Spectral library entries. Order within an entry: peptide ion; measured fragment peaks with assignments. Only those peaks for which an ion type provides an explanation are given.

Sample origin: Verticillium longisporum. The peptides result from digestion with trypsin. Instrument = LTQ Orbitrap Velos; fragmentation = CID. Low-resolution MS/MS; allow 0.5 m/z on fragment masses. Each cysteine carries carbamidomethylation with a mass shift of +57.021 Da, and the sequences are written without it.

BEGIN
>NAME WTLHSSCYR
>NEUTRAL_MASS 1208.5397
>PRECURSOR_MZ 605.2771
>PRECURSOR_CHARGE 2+
    mz:260.23 int:0.03 ann:a2
    mz:270.16 int:0.05 ann:b2-H2O
    mz:288.16 int:0.03 ann:b2
    mz:405.36 int:0.13 ann:y6^2
    mz:461.79 int:0.31 ann:y7^2
    mz:498.42 int:0.03 ann:y3
    mz:510.35 int:0.09 ann:a4
    mz:512.42 int:0.11 ann:y8^2
    mz:520.39 int:0.03 ann:b4-H2O
    mz:538.45 int:0.06 ann:b4
    mz:585.24 int:0.20 ann:y4
    mz:596.58 int:1.00 ann:p-H2O^2
    mz:625.33 int:0.03 ann:b5
    mz:672.39 int:0.23 ann:y5
    mz:673.46 int:0.02 ann:y5+i
    mz:809.43 int:0.37 ann:y6
    mz:810.50 int:0.05 ann:y6+i
    mz:922.64 int:0.21 ann:y7
END
Posterior probability: 99%